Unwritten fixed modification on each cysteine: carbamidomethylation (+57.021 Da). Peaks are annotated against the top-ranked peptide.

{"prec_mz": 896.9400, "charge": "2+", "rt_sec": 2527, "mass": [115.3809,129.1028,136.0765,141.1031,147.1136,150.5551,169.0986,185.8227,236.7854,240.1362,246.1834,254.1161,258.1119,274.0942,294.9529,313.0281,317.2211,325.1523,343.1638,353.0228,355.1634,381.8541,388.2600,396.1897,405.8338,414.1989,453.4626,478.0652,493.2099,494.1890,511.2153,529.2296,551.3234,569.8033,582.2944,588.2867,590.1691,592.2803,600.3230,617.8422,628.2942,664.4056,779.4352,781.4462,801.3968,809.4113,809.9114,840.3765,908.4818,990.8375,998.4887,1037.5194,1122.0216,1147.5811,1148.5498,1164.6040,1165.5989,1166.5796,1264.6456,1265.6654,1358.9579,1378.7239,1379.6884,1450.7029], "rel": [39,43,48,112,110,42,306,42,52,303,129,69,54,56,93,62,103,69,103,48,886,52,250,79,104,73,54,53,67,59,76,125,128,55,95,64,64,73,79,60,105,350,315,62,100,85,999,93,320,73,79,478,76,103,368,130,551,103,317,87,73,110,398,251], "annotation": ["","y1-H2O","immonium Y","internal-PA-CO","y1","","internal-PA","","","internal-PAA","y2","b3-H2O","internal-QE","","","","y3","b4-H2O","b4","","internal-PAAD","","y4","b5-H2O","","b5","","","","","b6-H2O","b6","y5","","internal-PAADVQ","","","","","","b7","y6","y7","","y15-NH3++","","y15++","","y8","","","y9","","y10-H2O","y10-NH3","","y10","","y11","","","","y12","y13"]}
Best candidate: SSPAADVQEEN[+0.9840]LYAAVK, 99%
Elemental formula: C77H121N19O30
Intensity explained: 78%

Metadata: The sample was obtained from Homo sapiens. The peptides come from proteins digested with trypsin. Fragmentation: HCD.